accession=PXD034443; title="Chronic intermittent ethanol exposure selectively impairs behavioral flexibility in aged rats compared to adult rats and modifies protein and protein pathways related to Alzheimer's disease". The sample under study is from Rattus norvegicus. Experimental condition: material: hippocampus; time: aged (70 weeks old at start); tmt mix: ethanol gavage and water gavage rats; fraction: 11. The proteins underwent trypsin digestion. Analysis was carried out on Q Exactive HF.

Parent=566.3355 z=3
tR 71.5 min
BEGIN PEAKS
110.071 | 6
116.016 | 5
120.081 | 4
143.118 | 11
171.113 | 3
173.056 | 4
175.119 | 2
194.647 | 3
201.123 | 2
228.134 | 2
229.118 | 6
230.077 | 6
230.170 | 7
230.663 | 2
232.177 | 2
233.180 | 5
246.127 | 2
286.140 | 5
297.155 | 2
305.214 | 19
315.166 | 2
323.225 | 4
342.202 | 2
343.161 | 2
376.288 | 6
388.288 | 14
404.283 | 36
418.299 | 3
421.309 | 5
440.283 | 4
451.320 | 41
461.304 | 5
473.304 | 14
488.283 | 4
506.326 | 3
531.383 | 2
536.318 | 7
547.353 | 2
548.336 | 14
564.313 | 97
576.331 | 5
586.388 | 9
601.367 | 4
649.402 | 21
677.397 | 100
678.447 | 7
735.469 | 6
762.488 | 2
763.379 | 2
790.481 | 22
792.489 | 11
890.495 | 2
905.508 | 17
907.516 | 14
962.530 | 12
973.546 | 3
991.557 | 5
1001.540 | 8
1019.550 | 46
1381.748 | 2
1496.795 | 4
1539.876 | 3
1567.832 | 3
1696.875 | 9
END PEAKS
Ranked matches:
1. (tmtpro)-VC(cam)ILDGGINK(tmtpro) 99%
PTMs: a TMTpro tag on the N-terminus, carbamidomethylation on C2 and a TMTpro tag on K10
Chemical formula: C62[13C]14H131N15[15N]4O21S
Calculated mass: 1695.9839 Da
Precursor error: +0.5 ppm
Cleavages seen: 8 of 9
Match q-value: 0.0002
What each peak is:
- 451.320: y(1)
- 678.447: y(3)
- 735.469: y(4)
- 792.489: y(5)
- 907.516: y(6)
- 404.283: b(1)
- 564.313: b(2)
- 677.397: b(3)
- 790.481: b(4)
- 905.508: b(5)
- 962.530: b(6)
- 1019.550: b(7)
- 547.353: y(2)-H2O
- 548.336: y(2)-NH3
- 890.495: y(6)-NH3
- 1001.540: b(7)-H2O
- 376.288: a(1)
- 536.318: a(2)
- 649.402: a(3)
- 762.488: a(4)
- 991.557: a(7)
- 143.118: int(GI-CO)
- 171.113: int(GI)
- 173.056: int(DG)
- 201.123: int(LD-CO)
- 228.134: int(IN)
- 229.118: int(LD)
- 230.077: int(DGG)
- 286.140: int(LDG)
- 342.202: int(ILD)
- 343.161: int(LDGG)
- 305.214: intact tag